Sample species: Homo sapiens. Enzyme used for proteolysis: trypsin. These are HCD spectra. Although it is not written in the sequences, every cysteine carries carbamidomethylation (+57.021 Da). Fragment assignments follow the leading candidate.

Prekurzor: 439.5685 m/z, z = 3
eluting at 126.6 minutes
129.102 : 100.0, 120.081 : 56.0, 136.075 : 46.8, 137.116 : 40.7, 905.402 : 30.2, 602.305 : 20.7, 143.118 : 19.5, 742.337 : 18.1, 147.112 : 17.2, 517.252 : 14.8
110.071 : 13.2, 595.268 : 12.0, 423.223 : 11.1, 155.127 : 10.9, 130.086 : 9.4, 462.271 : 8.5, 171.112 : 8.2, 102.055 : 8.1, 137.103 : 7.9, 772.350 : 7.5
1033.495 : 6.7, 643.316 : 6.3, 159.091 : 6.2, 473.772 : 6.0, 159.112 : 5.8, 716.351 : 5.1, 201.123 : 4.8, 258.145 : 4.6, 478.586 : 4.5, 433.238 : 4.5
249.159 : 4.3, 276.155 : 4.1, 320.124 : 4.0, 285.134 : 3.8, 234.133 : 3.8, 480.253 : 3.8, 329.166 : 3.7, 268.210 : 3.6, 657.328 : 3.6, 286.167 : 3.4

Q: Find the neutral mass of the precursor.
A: A neutral mass of 1315.684 Da follows from (m/z − 1.00728) × 3.

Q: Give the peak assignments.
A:
m/z 147.112: y1
m/z 276.155: y2
m/z 423.223: y3
m/z 595.268: y5
m/z 742.337: y6
m/z 905.402: y7
m/z 1033.495: y8
m/z 517.252: y8^2
m/z 602.305: y10^2
m/z 171.112: b2
m/z 129.102: y1-H2O
m/z 130.086: y1-NH3
m/z 258.145: y2-H2O
m/z 143.118: a2
m/z 320.124: int. FGD
m/z 462.271: int. GLKY
m/z 102.055: immonium E
m/z 120.081: immonium F
m/z 136.075: immonium Y

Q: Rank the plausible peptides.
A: IGLKYFGDFEK
Confidence in the match: 0.99

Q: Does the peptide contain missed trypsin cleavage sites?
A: Yes, 1: after K4.

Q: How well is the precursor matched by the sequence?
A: +1.8 ppm, based on a calculated m/z of 439.5677.

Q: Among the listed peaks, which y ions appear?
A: y1, y2, y3, y5, y6, y7, y8 and y10.

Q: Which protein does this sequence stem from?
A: DNA polymerase beta (POLB, P06746), residues 138 to 148.